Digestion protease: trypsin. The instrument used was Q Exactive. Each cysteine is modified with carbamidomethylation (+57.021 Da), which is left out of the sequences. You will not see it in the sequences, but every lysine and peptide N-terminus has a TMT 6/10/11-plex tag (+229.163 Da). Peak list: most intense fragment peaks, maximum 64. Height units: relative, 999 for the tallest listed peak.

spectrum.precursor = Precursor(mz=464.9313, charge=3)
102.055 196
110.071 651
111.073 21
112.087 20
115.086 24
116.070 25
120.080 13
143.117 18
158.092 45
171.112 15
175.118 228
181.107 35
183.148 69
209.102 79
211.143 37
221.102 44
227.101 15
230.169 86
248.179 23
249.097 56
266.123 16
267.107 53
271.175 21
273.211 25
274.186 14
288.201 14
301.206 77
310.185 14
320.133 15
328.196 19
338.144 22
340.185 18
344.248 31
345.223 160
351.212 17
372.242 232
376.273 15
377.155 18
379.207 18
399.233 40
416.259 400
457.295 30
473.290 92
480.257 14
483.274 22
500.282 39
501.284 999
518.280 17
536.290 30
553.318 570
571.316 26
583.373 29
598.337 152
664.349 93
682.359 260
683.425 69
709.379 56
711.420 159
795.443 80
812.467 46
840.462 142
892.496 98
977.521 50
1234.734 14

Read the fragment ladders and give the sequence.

At charge 3+, a precursor m/z of 464.9313 gives a neutral mass of 1391.772 Da.

In the y series, reading runs from the C-terminus and begins at water plus a proton (19.018):
y1 175.118: +156.100 = R
y2 288.201: +113.083 = L/I
y3 345.223: +57.022 = G
y4 416.259: +71.036 = A
y5 553.318: +137.059 = H
y6 682.359: +129.041 = E
y7 795.443: +113.084 = L/I
y8 892.496: +97.053 = P
Gap between the last y ion and the whole peptide (MH+): 500.28 = possibly D + R, after taking off the terminal +229.16 (order not shown)

b series (read from the N-terminus; start 1.007, a proton):
b1 301.206: +300.199 = A with the terminal +229.16
b2 372.242: +71.036 = A
b3 501.284: +129.042 = E
b4 598.337: +97.053 = P
b5 711.420: +113.083 = L/I
b6 840.462: +129.042 = E
b7 977.521: +137.059 = H

The match is the peptide AAEPLEHAGIR. Its calculated mass is 1391.772 Da. The ladders do not distinguish L from I.

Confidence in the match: 99%
Identified fragments:
175.118 y(1)
288.201 y(2)
345.223 y(3)
416.259 y(4)
553.318 y(5)
682.359 y(6)
795.443 y(7)
892.496 y(8)
301.206 b(1)
372.242 b(2)
501.284 b(3)
598.337 b(4)
711.420 b(5)
840.462 b(6)
977.521 b(7)
158.092 y(1)-17
271.175 y(2)-17
328.196 y(3)-17
399.233 y(4)-17
536.290 y(5)-17
664.349 y(6)-18
483.274 b(3)-18
480.257 b(7)-18^2
273.211 a(1)
344.248 a(2)
473.290 a(3)
683.425 a(5)
812.467 a(6)
143.117 internal GI-28
171.112 internal GI
181.107 internal HA-28
183.148 internal PL-28
209.102 internal HA
211.143 internal PL
227.101 internal EP
249.097 internal EH-18
266.123 internal HAG
267.107 internal EH
320.133 internal EHA-18
338.144 internal EHA
340.185 internal EPL
379.207 internal HAGI
102.055 E immonium
110.071 H immonium
112.087 R-17 immonium
230.169 tag ion
111.073 H immonium isotope